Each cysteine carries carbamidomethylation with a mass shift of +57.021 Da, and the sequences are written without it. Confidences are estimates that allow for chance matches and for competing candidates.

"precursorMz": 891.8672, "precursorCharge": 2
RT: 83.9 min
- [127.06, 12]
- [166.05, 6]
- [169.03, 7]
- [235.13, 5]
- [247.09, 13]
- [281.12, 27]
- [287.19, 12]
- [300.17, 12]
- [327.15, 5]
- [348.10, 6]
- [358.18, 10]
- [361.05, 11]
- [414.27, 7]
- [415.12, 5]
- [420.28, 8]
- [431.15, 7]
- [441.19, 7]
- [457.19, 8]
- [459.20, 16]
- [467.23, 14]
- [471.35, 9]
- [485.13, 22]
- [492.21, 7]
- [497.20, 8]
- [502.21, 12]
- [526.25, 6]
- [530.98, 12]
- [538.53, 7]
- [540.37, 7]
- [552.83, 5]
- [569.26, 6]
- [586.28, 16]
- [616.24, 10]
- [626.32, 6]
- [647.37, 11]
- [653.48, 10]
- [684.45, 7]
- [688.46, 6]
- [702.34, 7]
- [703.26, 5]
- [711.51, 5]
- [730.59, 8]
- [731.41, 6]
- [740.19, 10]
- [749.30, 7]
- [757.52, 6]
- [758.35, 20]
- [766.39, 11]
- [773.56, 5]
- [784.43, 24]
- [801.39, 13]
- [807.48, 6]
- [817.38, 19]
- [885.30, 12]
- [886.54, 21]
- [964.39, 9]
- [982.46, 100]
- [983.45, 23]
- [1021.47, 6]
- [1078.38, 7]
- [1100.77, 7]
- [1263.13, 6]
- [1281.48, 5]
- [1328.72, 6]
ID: [Carbamyl]-KDSGAPAMPGGGGMGGMDF
How sure: 0.20
Other possibilities: K[Carbamyl]DSGAPAMPGGGGMGGMDF (confidence 0.20)
Neutral mass: 1781.720 Da
Peak annotations (first sequence):
y(1) 166.05
y(2) 281.12
y(5) 526.25
y(10) 885.30
y(11) 982.46
y(14) 1281.48
b(2) 287.19
b(4) 431.15
b(5) 502.21
b(8) 801.39
y(11)-H2O 964.39
b(4)-NH3 414.27
b(5)-NH3 485.13
b(8)-NH3 784.43
y(11) isotope 983.45

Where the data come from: In terms of species, the sample is from Methylorubrum extorquens PA1. Conditions of this sample: strain: PA1; material: bacterial cells. Protein digestion was performed with trypsin. Which instrument and fragmentation? Orbitrap Fusion and HCD. Fragment tolerance: 0.5 m/z.